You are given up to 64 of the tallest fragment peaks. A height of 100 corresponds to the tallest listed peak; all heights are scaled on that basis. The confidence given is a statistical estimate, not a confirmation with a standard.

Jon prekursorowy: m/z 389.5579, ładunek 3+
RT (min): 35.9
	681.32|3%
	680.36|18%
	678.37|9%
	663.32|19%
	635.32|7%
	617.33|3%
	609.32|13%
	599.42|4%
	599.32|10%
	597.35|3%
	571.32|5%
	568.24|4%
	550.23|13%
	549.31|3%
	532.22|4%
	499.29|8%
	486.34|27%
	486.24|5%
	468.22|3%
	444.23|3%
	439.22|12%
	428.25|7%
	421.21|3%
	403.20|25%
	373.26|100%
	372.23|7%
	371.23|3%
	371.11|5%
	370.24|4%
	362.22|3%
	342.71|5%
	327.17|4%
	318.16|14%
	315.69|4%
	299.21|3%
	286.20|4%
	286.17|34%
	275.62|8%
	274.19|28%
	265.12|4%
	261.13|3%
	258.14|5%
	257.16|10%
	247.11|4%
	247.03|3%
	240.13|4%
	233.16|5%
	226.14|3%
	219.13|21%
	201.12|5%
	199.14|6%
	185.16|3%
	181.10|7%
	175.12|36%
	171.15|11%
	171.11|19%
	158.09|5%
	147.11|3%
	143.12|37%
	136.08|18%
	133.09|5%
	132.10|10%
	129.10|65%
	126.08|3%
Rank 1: EYKM(ox)ILVVR
Assignment confidence: 98%
Precursor error: -0.9 ppm; Explained intensity: 45%; Source protein: Peptidyl-tRNA hydrolase 2, mitochondrial (PTRH2, Q9Y3E5); Protein's organism: Homo sapiens; Measured neutral mass: 1165.652 Da; Order not shown by the fragments: E1-K3
Peak identities: 136.08 [imm Y], 158.09 [y1-NH3], 171.15 [int(VV-CO)], 175.12 [y1], 199.14 [int(VV)], 257.16 [y2-NH3], 261.13 [int(M(ox)I)], 265.12 [a2], 274.19 [y2], 275.62 [b4-H2O++], 373.26 [y3], 403.20 [b3-H2O], 421.21 [b3], 486.34 [y4], 550.23 [b4-H2O], 568.24 [b4], 599.42 [y5], 617.33 [b5-CH4SO], 663.32 [b5-H2O], 681.32 [b5]

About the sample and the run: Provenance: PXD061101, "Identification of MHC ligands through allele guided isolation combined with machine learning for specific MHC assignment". Sampled organism(s): Homo sapiens. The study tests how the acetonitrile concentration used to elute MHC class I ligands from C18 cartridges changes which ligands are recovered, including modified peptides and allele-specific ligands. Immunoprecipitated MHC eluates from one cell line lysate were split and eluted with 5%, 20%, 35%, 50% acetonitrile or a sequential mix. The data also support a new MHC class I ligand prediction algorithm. Recorded for this sample: strain: LP-1; material: cell line MHC class I immunopeptides; extract: 50% acetonitrile C18 elution. Was there a digestion step? No, the peptides were measured without protease treatment. The instrument was Q Exactive, and the fragmentation method was HCD.